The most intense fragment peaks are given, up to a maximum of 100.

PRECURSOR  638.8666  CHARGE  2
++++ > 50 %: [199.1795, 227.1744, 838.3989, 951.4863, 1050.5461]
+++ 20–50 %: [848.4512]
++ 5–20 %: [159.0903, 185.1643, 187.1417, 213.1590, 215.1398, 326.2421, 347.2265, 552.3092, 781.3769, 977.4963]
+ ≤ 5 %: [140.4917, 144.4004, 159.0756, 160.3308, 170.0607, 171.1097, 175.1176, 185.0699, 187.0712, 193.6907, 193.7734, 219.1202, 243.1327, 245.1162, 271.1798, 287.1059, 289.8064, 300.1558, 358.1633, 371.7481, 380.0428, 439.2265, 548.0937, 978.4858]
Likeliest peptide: IIVIGNDITYR
Estimated probability: 0.99
Runners-up: none
Theoretical neutral mass: 1275.7187 Da; Precursor error: -0.0 ppm; Share of listed intensity explained: 78%; Cleavages seen: 7 of 10; Protein: Acetyl-CoA carboxylase 1 (ACACA, Q13085); Position in protein: 1677-1687
Annotation: 1050.5461 -> y9+, 838.3989 -> y7+, 951.4863 -> y8+, 227.1744 -> b2+, 199.1795 -> a2+, 326.2421 -> b3+, 185.1643 -> internal IV-CO, 552.3092 -> y4+, 781.3769 -> y6+, 213.1590 -> internal IV, 175.1176 -> y1+, 439.2265 -> y3+, 171.1097 -> internal IG

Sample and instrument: organism=Homo sapiens. Recorded for this sample: strain: HCT116; material: cells; treatment: doxorubicin and biotin; dose: doxorubicin 1 µM; biotin 50 µM; time: 24 h; medium: McCoy's 5A with dialyzed FBS; extract: streptavidin enrichment of biotinylated proteins. Protein digestion was performed with trypsin. Spectrometer: Q Exactive. Multiply charged fragments may be listed at their singly charged m/z, since the data were charge-deconvoluted.